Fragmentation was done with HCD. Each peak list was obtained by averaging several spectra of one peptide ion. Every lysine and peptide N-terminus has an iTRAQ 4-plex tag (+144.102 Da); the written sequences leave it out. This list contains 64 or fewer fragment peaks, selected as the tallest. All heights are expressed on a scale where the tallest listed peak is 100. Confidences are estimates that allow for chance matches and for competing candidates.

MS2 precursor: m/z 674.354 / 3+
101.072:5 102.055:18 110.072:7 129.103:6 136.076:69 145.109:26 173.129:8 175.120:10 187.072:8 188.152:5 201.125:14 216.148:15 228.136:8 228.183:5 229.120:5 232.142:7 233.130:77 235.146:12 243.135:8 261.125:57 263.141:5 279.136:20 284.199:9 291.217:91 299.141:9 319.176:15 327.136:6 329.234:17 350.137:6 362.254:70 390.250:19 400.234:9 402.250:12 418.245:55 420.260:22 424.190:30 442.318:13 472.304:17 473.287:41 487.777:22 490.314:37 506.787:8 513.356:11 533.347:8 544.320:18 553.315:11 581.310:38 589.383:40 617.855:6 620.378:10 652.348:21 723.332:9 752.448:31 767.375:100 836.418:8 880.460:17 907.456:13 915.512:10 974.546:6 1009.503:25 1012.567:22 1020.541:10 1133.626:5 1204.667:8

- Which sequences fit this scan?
  1. SSVYADLEPYYVQAK (99%)

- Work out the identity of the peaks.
  291.217 y1
362.254 y2
490.314 y3
589.383 y4
752.448 y5
915.512 y6
1012.567 y7
506.787 y7++
232.142 b1
319.176 b2
418.245 b3
581.310 b4
652.348 b5
767.375 b6
880.460 b7
1009.503 b8
472.304 y3-H2O
473.287 y3-NH3
400.234 b3-H2O
390.250 a3
553.315 a4
187.072 int AD
201.125 int DL-CO
228.136 int VQ
229.120 int DL
233.130 int PY-CO
235.146 int VY-CO
243.135 int LE
261.125 int PY
263.141 int VY
299.141 int YY-CO
327.136 int YY
350.137 int YAD
424.190 int PYY
101.072 immonium Q
102.055 immonium E
136.076 immonium Y
145.109 cleaved tag

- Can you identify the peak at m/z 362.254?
  Ion y2 is the peak at m/z 362.254: the last 2 residues (AK), charge 1+.